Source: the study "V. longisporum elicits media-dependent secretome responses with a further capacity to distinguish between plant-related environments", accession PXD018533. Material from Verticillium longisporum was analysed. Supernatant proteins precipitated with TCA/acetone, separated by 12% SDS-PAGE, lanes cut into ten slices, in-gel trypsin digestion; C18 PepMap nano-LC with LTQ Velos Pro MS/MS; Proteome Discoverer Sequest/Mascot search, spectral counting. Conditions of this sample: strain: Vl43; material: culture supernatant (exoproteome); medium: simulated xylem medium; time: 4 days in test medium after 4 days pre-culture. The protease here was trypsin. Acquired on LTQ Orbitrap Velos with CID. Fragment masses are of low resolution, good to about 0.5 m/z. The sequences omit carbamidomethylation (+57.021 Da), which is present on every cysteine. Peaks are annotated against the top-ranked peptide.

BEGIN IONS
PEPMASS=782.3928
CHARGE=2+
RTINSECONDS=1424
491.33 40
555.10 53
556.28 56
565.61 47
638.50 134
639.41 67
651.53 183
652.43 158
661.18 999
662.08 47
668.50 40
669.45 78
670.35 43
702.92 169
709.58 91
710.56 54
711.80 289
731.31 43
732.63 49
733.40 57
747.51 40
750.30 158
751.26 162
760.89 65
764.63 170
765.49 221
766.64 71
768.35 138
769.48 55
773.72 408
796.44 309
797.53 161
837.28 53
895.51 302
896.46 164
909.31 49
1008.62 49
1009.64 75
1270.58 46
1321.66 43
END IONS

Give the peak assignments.
y(4)	491.33
y(5) +M(ox)	638.50
y(6) +A	709.58
y(7) +S	796.44
y(8) +V	895.51
y(9) +I	1008.62
y(12)²⁺ +PSQ	661.18
y(13)²⁺ +T	711.80
b(6)	556.28
b(7) +I	669.45
b(8) +V	768.35
b(7)-H2O	651.53
b(8)-H2O	750.30
b(13)-H2O	1270.58
prec-H2O²⁺	773.72
y(5) isotope	639.41
b(7) isotope	670.35
y(6) isotope	710.56
b(8) isotope	769.48
y(7) isotope	797.53
y(8) isotope	896.46

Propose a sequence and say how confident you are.
AATPSQIVSAM(ox)SQTR (0.99)

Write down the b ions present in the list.
b6, b7 and b8.

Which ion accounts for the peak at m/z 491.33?
m/z 491.33 is due to y(4), that is, the last 4 residues (SQTR), charge 1+.

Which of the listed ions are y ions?
y4, y5, y6, y7, y8, y9, y12 and y13.